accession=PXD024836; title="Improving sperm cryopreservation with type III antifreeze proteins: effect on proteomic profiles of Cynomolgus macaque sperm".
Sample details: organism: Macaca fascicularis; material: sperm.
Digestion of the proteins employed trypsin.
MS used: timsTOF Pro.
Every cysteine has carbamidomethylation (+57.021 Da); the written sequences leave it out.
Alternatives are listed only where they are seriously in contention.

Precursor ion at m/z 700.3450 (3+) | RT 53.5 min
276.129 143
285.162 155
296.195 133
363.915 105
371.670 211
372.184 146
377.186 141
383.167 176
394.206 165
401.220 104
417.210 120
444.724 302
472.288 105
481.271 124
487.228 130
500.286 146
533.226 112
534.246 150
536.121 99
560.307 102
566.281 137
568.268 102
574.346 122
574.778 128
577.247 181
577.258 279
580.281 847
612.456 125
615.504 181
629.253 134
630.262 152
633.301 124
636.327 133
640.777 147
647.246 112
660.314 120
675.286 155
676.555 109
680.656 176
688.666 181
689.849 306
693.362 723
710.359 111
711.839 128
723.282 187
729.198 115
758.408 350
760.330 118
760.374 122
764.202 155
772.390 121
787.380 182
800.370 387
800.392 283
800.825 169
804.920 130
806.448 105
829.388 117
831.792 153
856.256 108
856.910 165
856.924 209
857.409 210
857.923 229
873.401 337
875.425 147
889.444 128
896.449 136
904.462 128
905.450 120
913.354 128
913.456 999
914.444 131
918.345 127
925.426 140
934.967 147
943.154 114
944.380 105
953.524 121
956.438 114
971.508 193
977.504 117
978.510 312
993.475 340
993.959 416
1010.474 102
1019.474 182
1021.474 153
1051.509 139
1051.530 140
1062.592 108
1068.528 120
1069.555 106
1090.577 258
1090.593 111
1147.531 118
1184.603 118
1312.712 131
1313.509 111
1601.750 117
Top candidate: LCLLCQDKDFLLYNQR
Conf.: 0.99
Monoisotopic mass: 2098.0340 Da
Intensity explained: 27%
Bond coverage: 11 of 15
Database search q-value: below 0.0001
Fragment assignments: y3 (417.210); y4 (580.281); y5 (693.362); y6 (806.448); y7 (953.524); y8 (1068.528); y12 2+ (800.392); y13 2+ (856.924); y14 2+ (913.456); y15 2+ (993.475); b4 (500.286); b5 (660.314); b12 2+ (760.374); y8-NH3 (1051.530); y11-NH3 2+ (711.839); y14-H2O 2+ (904.462); a4 (472.288); int. QDK (372.184)